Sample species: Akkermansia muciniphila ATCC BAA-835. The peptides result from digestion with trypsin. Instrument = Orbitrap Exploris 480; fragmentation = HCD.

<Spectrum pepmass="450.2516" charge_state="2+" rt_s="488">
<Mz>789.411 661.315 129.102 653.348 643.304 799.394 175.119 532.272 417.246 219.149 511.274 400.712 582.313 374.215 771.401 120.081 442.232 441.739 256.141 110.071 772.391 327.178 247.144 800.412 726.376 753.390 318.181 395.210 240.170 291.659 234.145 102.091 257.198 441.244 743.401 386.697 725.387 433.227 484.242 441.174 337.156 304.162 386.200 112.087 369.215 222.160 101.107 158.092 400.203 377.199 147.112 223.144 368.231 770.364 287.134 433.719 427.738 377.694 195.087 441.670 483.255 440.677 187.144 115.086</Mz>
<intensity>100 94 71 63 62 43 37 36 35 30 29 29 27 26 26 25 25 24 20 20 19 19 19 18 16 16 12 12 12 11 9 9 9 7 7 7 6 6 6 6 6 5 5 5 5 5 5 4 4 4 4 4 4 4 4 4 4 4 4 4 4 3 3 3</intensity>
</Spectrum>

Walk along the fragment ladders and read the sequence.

Precursor: m/z 450.2516; charge: 2+; neutral mass: 898.489 Da.

y ions: C-terminus first, starting mass water plus a proton (19.018):
y1 175.119: +156.101 = R
y? 374.215: +199.096 = maybe A + Q; order not shown
y? 511.274: +137.059 = H
y? 582.313: +71.039 = A
y? 653.348: +71.035 = A
y? 800.412: +147.064 = F
Difference between MH+ and the last y ion: 99.08 = V

b series (read from the N-terminus; start 1.007, a proton):
b2 247.144: +246.137 = maybe F + V; order not shown
b3 318.181: +71.037 = A

Sequence with mass gaps: VFAAH[gap 199.096]R.

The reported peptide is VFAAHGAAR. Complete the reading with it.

The gap of 199.096 is GAA, calculated 199.096.
The peptide's calculated mass is 898.477 Da.

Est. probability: 0.90
Interpreted peaks: {"110.071": "Imm-H", "112.087": "Imm-R-17", "120.081": "Imm-F", "158.092": "y(1)-17", "175.119": "y(1)", "219.149": "a(2)", "247.144": "b(2)", "256.141": "y(5)(2+)", "291.659": "y(6)(2+)", "318.181": "b(3)", "327.178": "y(7)(2+)", "374.215": "y(4)", "400.712": "y(8)(2+)", "441.244": "parent-18(2+)", "511.274": "y(5)", "582.313": "y(6)", "653.348": "y(7)", "800.412": "y(8)"}